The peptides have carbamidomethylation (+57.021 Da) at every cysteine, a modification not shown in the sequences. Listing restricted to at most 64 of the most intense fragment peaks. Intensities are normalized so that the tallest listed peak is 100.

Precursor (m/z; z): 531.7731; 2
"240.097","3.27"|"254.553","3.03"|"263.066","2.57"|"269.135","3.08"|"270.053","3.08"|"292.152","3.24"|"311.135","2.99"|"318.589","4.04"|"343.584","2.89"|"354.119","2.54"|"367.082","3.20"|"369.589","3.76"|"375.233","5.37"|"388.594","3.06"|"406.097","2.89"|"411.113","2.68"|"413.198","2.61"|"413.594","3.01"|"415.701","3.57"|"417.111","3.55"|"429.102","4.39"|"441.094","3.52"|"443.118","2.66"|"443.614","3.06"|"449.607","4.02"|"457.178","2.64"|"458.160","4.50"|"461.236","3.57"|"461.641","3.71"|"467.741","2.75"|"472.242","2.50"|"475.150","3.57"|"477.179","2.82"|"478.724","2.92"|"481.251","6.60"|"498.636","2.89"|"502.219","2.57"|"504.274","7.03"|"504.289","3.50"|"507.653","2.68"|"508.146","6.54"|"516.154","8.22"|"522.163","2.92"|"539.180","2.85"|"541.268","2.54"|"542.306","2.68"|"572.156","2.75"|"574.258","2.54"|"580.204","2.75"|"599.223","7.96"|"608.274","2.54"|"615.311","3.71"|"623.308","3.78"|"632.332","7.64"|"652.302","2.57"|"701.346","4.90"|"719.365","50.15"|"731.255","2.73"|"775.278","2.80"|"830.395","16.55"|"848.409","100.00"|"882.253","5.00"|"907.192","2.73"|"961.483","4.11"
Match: TLESQELSR
ID confidence: almost certain, 99%
Modifications: none; Error: -3.4 ppm; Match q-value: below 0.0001; Protein: Ataxin 2 like (ATXN2L, A0A3Q1MR95); Precursor neutral mass: 1061.532 Da
Annotation: 375.23 y3, 413.20 b4-H2O, 415.70 y7-H2O(2+), 472.24 y8-H2O(2+), 481.25 y8(2+), 504.27 y4, 541.27 b5-H2O, 615.31 y5-NH3, 632.33 y5, 701.35 y6-H2O, 719.37 y6, 830.40 y7-H2O, 848.41 y7, 961.48 y8

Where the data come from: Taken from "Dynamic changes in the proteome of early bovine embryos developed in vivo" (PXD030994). Derived from Bos taurus. Recorded for this sample: strain: Holstein (donor dams); material: pooled embryos; setting: developed in vivo; time: blastocyst. Cleaved with trypsin. Analysis was carried out on timsTOF Pro.